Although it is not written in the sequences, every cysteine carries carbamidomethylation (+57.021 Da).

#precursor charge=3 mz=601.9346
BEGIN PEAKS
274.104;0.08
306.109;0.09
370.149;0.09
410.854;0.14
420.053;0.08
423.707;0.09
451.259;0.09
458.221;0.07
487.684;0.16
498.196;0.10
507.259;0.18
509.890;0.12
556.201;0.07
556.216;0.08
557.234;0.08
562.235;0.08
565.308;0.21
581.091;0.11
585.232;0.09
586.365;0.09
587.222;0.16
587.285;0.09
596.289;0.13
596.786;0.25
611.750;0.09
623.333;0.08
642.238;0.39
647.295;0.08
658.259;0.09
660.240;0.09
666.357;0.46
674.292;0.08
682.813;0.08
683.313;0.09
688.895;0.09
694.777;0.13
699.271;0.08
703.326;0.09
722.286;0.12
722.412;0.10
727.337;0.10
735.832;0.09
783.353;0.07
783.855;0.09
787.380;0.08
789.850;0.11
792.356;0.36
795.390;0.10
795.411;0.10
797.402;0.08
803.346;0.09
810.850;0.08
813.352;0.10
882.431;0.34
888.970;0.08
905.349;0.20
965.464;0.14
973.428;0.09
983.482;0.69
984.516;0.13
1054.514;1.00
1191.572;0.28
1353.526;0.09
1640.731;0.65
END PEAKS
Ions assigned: 451.259 = y3+ +YIR; 565.308 = y4+ +N; 666.357 = y5+ +T; 795.390 = y6+ +E; 882.431 = y7+ +S; 983.482 = y8+ +T; 1054.514 = y9+ +A; 1191.572 = y10+ +H; 596.289 = y10++; 792.356 = y13++ +NDY; 1640.731 = y14+ +G; 1353.526 = b12+; 965.464 = y8-H2O+; 587.285 = y10-H2O++; 783.353 = y13-H2O++; 905.349 = b8-NH3+; 783.855 = y13-H2O++ isotope
Top hit: YGNDYHATSETNYIR (99%)
Modified residues: none
Monoisotopic mass: 1802.7860 Da
Mass error: -2.2 ppm
Explained intensity: 50%
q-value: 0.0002
Residues the ladder does not order: N3-Y5, Y13-R15

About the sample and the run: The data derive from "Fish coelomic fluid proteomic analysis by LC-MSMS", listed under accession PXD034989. The enzyme used for digestion was trypsin. Data were collected on timsTOF Pro.